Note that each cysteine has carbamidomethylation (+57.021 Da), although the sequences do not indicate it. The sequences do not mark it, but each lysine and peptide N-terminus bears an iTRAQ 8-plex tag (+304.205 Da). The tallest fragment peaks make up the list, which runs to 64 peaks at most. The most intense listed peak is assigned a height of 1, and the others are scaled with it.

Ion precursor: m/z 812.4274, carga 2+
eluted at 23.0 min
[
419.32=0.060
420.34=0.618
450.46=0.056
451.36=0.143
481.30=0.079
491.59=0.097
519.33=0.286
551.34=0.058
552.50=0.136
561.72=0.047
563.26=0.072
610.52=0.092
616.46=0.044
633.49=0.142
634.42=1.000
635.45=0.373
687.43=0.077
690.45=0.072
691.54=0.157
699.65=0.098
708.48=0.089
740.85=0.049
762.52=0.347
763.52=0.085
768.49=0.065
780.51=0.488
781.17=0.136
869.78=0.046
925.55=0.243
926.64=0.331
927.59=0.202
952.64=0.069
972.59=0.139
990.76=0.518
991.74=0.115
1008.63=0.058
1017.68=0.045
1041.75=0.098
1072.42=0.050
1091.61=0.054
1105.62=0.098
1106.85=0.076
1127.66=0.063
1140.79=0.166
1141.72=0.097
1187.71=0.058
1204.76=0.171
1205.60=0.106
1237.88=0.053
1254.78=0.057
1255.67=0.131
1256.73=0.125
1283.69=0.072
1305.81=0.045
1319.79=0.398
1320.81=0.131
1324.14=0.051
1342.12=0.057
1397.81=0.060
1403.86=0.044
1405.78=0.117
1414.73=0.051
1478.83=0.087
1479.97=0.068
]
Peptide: DVDGAYM[Oxidation]TK (prob. 99%)
PTMs: oxidation on M7 | Monoisotopic mass: 1622.8435 Da | Mass error: -2.0 ppm | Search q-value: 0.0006 | Neutral mass: 1622.840 Da | Order not fixed by the main ion series: none
Explained peaks: 420.34 b1 | 451.36 y1 | 519.33 b2 | 552.50 y2 | 616.46 b3-18 | 634.42 b3 | 635.45 b3 13C | 691.54 b4 | 699.65 y3 | 762.52 b5 | 763.52 b5 13C | 925.55 b6 | 972.59 y6-18 | 990.76 y6 | 991.74 y6 13C | 1105.62 y7 | 1187.71 y8-17 | 1204.76 y8 | 1205.60 y8 13C

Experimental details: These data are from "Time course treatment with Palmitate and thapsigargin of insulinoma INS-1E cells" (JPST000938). Origin (species): Rattus rattus. The sample: material: INS-1E insulinoma cells; strain: INS-1E. Protein cleavage by trypsin. The instrument in this experiment was LTQ Orbitrap Velos; ions were fragmented by CID. MS2 resolution: low (0.5 m/z tolerance).